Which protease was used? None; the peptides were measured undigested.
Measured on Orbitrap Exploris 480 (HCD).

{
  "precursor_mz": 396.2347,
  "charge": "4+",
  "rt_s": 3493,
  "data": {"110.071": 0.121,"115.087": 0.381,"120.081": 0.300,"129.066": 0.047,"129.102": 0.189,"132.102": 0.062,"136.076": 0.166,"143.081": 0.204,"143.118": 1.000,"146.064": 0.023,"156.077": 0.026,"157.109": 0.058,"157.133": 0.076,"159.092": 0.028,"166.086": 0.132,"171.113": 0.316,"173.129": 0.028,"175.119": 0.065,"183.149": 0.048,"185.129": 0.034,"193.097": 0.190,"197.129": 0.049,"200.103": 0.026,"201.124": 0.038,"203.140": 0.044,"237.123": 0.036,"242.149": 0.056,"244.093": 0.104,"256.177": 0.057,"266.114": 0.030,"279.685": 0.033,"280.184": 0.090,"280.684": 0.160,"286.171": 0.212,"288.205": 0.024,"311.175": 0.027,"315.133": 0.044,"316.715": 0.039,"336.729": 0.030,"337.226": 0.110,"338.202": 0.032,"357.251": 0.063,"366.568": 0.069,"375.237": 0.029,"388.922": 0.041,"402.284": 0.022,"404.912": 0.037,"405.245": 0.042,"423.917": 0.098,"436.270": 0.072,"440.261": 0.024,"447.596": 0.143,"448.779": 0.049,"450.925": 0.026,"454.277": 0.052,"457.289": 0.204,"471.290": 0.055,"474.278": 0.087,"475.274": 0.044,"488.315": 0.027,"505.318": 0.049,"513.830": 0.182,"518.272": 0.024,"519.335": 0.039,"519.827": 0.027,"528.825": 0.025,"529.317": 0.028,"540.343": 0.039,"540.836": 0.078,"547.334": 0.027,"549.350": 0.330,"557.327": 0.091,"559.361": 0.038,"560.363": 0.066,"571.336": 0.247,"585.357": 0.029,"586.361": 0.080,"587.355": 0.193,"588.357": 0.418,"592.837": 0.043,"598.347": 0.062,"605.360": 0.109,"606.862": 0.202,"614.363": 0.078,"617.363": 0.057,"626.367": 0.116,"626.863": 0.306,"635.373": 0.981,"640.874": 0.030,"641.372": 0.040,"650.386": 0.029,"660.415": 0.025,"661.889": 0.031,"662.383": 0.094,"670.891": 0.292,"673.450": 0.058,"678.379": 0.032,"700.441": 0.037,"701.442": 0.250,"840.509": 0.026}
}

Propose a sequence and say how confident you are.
{"GLAAGDAIAEIRRLR": "99%"}

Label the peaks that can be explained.
115.087 int(AA-CO), 129.066 int(AG), 143.081 int(AA), 143.118 a2, 157.109 y1-H2O, 157.133 int(LA-CO), 171.113 b2, 175.119 y1, 185.129 int(LA), 200.103 int(AAG), 242.149 b3, 244.093 int(AGD), 288.205 y2, 357.251 y5^2, 366.568 y9^3, 404.912 y10^3, 405.245 y10^3 isotope, 423.917 y11^3, 447.596 y12^3, 448.779 y7-NH3^2, 457.289 y7^2, 505.318 y8-NH3^2, 513.830 y8^2, 540.343 y9-H2O^2, 540.836 y9-NH3^2, 549.350 y9^2, 598.347 y10-NH3^2, 606.862 y10^2, 626.367 y11-H2O^2, 626.863 y11-NH3^2, 635.373 y11^2, 661.889 y12-H2O^2, 662.383 y12-NH3^2, 670.891 y12^2

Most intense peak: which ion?
m/z 143.118: a2, the first 2 residues (GL), charge 1+, minus CO.

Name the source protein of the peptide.
Dual specificity protein phosphatase 23 (DUSP23, Q9BVJ7, Homo sapiens), residues 115 to 129.